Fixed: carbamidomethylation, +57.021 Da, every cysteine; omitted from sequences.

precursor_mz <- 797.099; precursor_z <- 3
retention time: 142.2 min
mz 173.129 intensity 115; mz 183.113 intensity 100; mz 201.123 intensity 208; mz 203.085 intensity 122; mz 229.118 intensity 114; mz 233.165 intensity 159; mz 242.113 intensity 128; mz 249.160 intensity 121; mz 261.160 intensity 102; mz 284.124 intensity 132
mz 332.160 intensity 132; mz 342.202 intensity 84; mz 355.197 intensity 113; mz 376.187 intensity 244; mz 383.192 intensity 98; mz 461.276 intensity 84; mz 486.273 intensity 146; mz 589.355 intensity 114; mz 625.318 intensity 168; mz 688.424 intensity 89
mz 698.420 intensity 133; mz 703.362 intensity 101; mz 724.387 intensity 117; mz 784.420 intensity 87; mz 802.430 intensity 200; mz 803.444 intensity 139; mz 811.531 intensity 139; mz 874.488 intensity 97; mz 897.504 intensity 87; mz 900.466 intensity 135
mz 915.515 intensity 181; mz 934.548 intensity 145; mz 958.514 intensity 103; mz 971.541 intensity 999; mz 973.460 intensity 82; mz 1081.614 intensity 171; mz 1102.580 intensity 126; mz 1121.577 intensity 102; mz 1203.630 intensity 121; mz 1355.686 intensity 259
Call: LSSSTQVVLLSATMPADVLEVTK (confidence 0.99)
Elemental formula: C104H181N25O36S
Share of listed intensity explained: 57%
Species: Dicentrarchus labrax
Neutral mass: 2388.275 Da
Residues the ladder does not order: L1-S2, S3-V7, L10-A12, L19-K23
Ion assignments:
mz 173.129 intensity 115 <a2>; mz 183.113 intensity 100 <b2-H2O>; mz 201.123 intensity 208 <b2>; mz 203.085 intensity 122 <n/a>; mz 229.118 intensity 114 <internal EV>; mz 233.165 intensity 159 <n/a>; mz 242.113 intensity 128 <n/a>; mz 249.160 intensity 121 <n/a>; mz 261.160 intensity 102 <n/a>; mz 284.124 intensity 132 <internal PAD>
mz 332.160 intensity 132 <n/a>; mz 342.202 intensity 84 <internal VLE>; mz 355.197 intensity 113 <n/a>; mz 376.187 intensity 244 <n/a>; mz 383.192 intensity 98 <internal PADV>; mz 461.276 intensity 84 <n/a>; mz 486.273 intensity 146 <y9++>; mz 589.355 intensity 114 <y5>; mz 625.318 intensity 168 <internal PADVLE>; mz 688.424 intensity 89 <y6>
mz 698.420 intensity 133 <n/a>; mz 703.362 intensity 101 <b7>; mz 724.387 intensity 117 <n/a>; mz 784.420 intensity 87 <b8-H2O>; mz 802.430 intensity 200 <b8>; mz 803.444 intensity 139 <y7>; mz 811.531 intensity 139 <n/a>; mz 874.488 intensity 97 <y8>; mz 897.504 intensity 87 <b9-H2O>; mz 900.466 intensity 135 <n/a>
mz 915.515 intensity 181 <b9>; mz 934.548 intensity 145 <n/a>; mz 958.514 intensity 103 <n/a>; mz 971.541 intensity 999 <y9>; mz 973.460 intensity 82 <n/a>; mz 1081.614 intensity 171 <n/a>; mz 1102.580 intensity 126 <y10>; mz 1121.577 intensity 102 <n/a>; mz 1203.630 intensity 121 <y11>; mz 1355.686 intensity 259 <n/a>

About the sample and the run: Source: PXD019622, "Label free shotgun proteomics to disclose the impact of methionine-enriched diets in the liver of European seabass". Origin (species): Dicentrarchus labrax. The sample was digested using trypsin. Acquired on Q Exactive.